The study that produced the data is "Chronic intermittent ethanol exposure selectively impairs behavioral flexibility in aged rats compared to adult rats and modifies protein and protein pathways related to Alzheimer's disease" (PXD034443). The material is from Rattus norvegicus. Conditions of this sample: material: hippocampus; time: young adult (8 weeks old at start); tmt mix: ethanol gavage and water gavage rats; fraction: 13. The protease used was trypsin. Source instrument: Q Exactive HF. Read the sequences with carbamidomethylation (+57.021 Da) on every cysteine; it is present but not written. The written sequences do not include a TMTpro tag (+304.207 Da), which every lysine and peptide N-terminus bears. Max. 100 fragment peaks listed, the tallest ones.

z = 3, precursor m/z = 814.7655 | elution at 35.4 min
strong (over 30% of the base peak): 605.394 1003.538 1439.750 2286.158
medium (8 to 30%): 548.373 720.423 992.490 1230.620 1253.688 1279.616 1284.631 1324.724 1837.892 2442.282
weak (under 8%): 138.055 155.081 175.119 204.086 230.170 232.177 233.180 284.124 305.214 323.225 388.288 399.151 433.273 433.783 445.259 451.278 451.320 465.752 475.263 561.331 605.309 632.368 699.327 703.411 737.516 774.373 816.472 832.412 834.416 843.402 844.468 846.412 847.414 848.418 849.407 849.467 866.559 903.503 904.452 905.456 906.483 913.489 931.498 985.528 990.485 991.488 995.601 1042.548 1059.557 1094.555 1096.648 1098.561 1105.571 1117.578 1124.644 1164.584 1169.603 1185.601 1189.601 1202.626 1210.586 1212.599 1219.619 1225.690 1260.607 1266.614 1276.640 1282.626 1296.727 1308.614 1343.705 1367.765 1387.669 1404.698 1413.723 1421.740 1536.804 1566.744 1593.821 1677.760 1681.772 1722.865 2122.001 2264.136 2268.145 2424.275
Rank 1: KEEEEADPGEDGPK (0.99)
Molecular formula: C86[13C]21H171N19[15N]6O38 | Theoretical neutral mass: 2441.2743 Da | Cleavages seen: 13 of 13 | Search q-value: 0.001 | Neutral mass: 2441.275 Da | Order taken from the database: none
Matched peaks: 155.081: internal-PG, 284.124: internal-ADP, 305.214: intact tag, 399.151: internal-DPGE, 433.783: b(2)++, 451.320: y(1), 548.373: y(2), 605.394: y(3), 720.423: y(4), 737.516: b(1), 849.467: y(5), 866.559: b(2), 906.483: y(6), 985.528: y(7)-H2O, 995.601: b(3), 1003.538: y(7), 1096.648: a(4), 1124.644: b(4), 1189.601: y(9), 1225.690: a(5), 1253.688: b(5), 1296.727: a(6), 1324.724: b(6), 1421.740: b(7)-H2O, 1439.750: b(7), 1536.804: b(8), 1593.821: b(9), 1722.865: b(10), 1837.892: b(11), 2442.282: precursor